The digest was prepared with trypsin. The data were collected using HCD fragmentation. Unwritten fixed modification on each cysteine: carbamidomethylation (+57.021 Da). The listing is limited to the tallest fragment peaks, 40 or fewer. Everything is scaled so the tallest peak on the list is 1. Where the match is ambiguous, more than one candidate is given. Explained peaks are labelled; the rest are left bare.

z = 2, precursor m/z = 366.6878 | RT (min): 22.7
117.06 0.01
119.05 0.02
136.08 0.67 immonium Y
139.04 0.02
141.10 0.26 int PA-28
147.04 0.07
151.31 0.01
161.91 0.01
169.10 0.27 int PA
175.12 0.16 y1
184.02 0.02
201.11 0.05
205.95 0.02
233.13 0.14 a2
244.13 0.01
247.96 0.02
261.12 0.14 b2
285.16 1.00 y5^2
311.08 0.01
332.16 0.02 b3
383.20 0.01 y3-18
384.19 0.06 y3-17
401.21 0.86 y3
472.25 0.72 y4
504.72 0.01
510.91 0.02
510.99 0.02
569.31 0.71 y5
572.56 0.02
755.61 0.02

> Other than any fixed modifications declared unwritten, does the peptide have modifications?
Negative.

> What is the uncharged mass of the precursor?
Neutral mass: 731.361 Da; formula: (m/z − 1.00728) × 2.

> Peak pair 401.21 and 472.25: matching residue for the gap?
A difference of 71.04 is observed; it matches alanine (A), residue mass 71.04.

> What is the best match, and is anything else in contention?
YPAPER
Certainty: high, 90%
Other candidates: none close

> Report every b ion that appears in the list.
b2 and b3.

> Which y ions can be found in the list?
y1, y3, y4 and y5.